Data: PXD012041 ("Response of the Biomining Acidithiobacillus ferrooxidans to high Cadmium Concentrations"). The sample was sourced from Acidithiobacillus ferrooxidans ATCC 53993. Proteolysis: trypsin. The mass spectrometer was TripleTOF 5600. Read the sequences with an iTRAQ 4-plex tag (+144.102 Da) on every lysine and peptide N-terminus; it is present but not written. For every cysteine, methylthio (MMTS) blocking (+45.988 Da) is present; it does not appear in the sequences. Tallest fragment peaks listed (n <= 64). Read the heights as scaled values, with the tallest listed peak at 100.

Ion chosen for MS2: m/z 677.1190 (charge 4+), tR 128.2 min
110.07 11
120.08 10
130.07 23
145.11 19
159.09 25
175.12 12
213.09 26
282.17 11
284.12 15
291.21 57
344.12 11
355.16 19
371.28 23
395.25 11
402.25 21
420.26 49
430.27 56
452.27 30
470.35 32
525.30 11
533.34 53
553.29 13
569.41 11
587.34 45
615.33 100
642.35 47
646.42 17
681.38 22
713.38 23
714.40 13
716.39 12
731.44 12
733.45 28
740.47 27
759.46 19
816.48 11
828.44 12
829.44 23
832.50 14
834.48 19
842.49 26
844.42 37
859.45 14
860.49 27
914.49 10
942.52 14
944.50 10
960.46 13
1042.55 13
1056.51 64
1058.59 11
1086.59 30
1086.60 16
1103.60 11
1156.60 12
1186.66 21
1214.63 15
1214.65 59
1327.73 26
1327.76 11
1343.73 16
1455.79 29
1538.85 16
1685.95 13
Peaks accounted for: 1214.65 -> b9; 291.21 -> y1; 533.34 -> y3; 420.26 -> y2; 1455.79 -> b11; 733.45 -> y5; 860.49 -> b6; 1327.73 -> b10; 842.49 -> b6-18; 159.09 -> imm. W; 402.25 -> a3; 1186.66 -> a9; 759.46 -> b5; 145.11 -> intact tag; 646.42 -> y4; 1086.60 -> b8; 1538.85 -> b12-18; 816.48 -> y6-18; 914.49 -> y14-18(2+)
Proposed peptide: GVEGKTPEQLQTEWTSLLEK (prob. 99%)
PTMs: only the fixed ones; Monoisotopic mass: 2704.4649 Da; Explained intensity: 35%; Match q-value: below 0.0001; Stretches of unproven order: G1-K5, P7-E8, T12-T15
Likely also present: ILVVGGGMGGTIFANHLAR/3 at m/z 676.37, with 175.12 -> y1; 371.28 -> b2; 470.35 -> b3; 569.41 -> b4; 740.47 -> b7; 828.44 -> y7